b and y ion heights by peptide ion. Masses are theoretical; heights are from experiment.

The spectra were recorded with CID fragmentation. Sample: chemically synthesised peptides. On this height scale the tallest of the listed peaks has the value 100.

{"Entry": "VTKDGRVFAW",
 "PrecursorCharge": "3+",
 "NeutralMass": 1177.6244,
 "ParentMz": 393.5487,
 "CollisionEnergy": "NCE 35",
 "mz_values": [201.123,205.097,276.134,368.200,378.722,444.245,452.256,487.775,489.761,540.285],
 "intensity_values": [3,19,3,1,24,5,5,100,5,6],
 "annotation": ["b_2","y_1","y_2","y_6++","b_7++","b_4","b_8++","b_9++","y_8++","y_9++"]}

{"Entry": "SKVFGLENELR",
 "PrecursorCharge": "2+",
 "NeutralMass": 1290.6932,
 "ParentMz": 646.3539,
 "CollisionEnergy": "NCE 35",
 "mz_values": [216.134,288.203,315.203,316.692,417.246,462.271,519.293,531.289,538.790,602.838,632.377,660.331,761.419,773.415,830.437,875.462,977.505,1004.505,1076.573,1117.589],
 "intensity_values": [14,13,17,2,4,16,4,11,2,5,11,18,5,12,56,1,100,15,60,4],
 "annotation": ["b_2","y_2","b_3","b_6++","y_3","b_4","b_5","y_4","y_9++","y_10++","b_6","y_5","b_7","y_6","y_7","b_8","y_8","b_9","y_9","b_10"]}

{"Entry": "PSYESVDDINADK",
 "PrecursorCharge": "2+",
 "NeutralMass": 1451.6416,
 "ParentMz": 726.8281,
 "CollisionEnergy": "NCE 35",
 "mz_values": [262.140,333.177,348.155,447.220,477.198,560.304,564.230,634.786,663.298,675.331,678.302,778.325,790.358,889.426,893.352,976.458,1006.436,1105.501,1120.479,1191.516,1268.564,1306.543,1355.596],
 "intensity_values": [4,5,8,17,30,24,9,4,8,29,2,18,72,42,18,100,7,35,4,5,42,11,20],
 "annotation": ["y_2","y_3","b_3","y_4","b_4","y_5","b_5","y_11++","b_6","y_6","y_12++","b_7","y_7","y_8","b_8","y_9","b_9","y_10","b_10","b_11","y_11","b_12","y_12"]}

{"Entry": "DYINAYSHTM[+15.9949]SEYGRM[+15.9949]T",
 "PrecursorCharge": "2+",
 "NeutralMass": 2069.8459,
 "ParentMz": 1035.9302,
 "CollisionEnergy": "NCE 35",
 "mz_values": [480.223,577.262,643.287,740.325,783.322,840.343,859.361,896.885,902.883,964.416,976.401,978.417,1006.397,1065.464,1107.445,1212.499,1244.503,1331.536,1428.574,1494.599,1591.637],
 "intensity_values": [22,22,33,11,22,44,33,22,44,44,56,100,56,22,44,22,33,78,22,33,11],
 "annotation": ["y_4","b_5","y_5","b_6","y_13++","y_14++","y_7","y_15++","b_15++","b_8","b_16++","y_16++","y_8","b_9","y_9","b_10","y_10","y_11","b_12","y_12","b_13"]}

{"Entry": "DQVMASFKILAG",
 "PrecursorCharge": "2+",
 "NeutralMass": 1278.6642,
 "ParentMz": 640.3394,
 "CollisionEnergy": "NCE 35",
 "mz_values": [244.093,260.160,343.161,368.224,373.245,403.742,454.221,469.262,474.202,501.340,510.763,518.797,545.239,567.305,582.826,602.823,632.271,648.408,735.440,779.339,806.477,907.434,937.518,1020.518,1036.586,1133.602],
 "intensity_values": [8,4,11,1,2,5,4,2,9,8,8,5,16,54,17,100,25,6,17,7,15,4,18,18,10,23],
 "annotation": ["b_2","y_3","b_3","y_7++","y_4","y_8++","b_8++","y_9++","b_4","y_5","b_9++","y_10++","b_5","b_10++","y_11++","b_11++","b_6","y_6","y_7","b_7","y_8","b_8","y_9","b_9","y_10","b_10"]}

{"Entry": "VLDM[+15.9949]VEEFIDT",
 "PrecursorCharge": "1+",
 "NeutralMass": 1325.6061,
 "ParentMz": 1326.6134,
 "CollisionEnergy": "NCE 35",
 "mz_values": [475.222,574.291,624.288,703.333,753.330,832.376,852.399,979.444,1092.528,1207.555],
 "intensity_values": [2,6,2,7,2,18,1,65,100,69],
 "annotation": ["b_4","b_5","y_5","b_6","y_6","b_7","y_7","b_8","b_9","b_10"]}